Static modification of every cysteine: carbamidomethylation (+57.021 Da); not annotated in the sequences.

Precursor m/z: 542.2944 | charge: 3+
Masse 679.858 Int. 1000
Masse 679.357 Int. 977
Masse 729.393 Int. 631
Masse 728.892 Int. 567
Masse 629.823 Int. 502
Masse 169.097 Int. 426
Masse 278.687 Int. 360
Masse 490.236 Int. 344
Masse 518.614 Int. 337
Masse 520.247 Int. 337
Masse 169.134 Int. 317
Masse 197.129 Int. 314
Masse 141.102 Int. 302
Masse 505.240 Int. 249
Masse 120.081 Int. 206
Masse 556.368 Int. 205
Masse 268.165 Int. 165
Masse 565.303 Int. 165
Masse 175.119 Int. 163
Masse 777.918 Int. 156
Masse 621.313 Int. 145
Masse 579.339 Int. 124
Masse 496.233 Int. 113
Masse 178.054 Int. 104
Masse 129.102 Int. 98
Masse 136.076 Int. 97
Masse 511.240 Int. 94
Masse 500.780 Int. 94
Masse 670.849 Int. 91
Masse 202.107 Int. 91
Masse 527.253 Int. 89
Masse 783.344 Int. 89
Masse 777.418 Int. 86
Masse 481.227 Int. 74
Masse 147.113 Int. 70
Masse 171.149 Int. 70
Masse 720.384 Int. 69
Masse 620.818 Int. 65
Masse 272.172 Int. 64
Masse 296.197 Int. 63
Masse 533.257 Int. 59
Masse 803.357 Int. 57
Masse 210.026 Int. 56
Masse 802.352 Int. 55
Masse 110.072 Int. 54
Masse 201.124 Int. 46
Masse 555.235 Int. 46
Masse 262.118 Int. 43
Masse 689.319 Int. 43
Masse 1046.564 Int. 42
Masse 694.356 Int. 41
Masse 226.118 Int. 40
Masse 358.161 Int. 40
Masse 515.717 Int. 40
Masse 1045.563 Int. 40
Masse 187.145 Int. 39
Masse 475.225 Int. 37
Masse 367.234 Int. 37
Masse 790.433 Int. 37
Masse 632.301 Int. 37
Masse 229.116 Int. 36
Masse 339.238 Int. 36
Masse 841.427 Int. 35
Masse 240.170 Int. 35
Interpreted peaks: a2 (141.102); b2 (169.097); internal-PV-28 (169.134); y1 (175.119); internal-PV (197.129); internal-VT (201.124); internal-VE (229.116); a3 (240.170); b3 (268.165); y2 (272.172); y4^2 (278.687); internal-PVV (296.197); a4 (339.238); internal-VEE (358.161); b4 (367.234); y8^2 (500.780); y13^3 (518.614); y4 (556.368); y9^2 (565.303); y10-18^2 (620.818); y10-17^2 (621.313); y10^2 (629.823); y11-17^2 (670.849); y11^2 (679.357); y11^2+i (679.858); y12-17^2 (720.384); y12^2 (728.892); y12^2+i (729.393); y13^2 (777.418); y13^2+i (777.918)
Possible identities:
1) APVVEEVTEDKRPR - 0.99
Mods: none | Formula: C69H117N21O24 | Share of listed intensity explained: 71% | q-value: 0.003 | Source protein: Small ribosomal subunit protein uS3 (rpsC, Q2SU33) | Protein positions: 213-226 | Precursor neutral mass: 1623.861 Da | Order taken from the database: V7-D10, K11-R12

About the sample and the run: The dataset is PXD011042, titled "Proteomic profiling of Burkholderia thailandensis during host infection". The study's record names Homo sapiens and Burkholderia thailandensis. Conditions of this sample: extract: total lysate (input); fraction: gel band 10. The peptides come from proteins digested with trypsin. These spectra were measured on Q Exactive.